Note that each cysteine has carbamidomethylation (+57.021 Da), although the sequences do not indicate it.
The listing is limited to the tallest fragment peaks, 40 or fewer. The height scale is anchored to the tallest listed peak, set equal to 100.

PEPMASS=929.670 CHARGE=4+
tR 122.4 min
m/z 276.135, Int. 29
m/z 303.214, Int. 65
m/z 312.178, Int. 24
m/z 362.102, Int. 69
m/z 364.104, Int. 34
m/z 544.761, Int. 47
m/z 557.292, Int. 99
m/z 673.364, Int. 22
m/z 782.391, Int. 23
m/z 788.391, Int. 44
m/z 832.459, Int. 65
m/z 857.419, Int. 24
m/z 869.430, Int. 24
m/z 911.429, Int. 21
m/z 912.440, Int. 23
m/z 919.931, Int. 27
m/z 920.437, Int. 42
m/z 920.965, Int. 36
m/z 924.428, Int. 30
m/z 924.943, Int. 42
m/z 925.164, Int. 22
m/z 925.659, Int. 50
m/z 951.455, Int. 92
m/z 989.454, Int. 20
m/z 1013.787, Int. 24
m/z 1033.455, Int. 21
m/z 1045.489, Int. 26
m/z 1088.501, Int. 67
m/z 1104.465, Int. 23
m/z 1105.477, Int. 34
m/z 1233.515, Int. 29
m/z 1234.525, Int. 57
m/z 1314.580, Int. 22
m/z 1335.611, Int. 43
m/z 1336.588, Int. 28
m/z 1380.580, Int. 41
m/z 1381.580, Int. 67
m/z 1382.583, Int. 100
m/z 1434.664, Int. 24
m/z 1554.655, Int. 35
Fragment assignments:
* 673.364 = y(6)
* 788.391 = y(7)
* 951.455 = y(8)
* 544.761 = y(9)(2+)
* 924.428 = y(16)(2+)
* 1045.489 = y(18)(2+)
* 1013.787 = y(26)(3+)
* 1314.580 = b(23)(2+)
* 925.164 = prec-H2O(4+)
Ranked matches:
  FGTEELFKDEN[Deamidated]EGENKEEDSSVIHYDNEAIAR (65%)
  FGTEELFKDENEGEN[Deamidated]KEEDSSVIHYDNEAIAR (15%)
  FGTEELFKDENEGENKEEDSSVIHYDNEAIAR with an M+1 precursor (10%)
Protein's organism: Homo sapiens
Measured neutral mass: 3714.651 Da

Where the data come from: Organism of origin: Homo sapiens. The sample: strain: OVISE; material: cultured cells; genotype: ARID1A mutant with tet-inducible wild-type ARID1A; treatment: vehicle (DMSO); time: 96 h; medium: RPMI 1640 with 10% fetal calf serum. Proteins were digested with trypsin. The fragments were produced by HCD.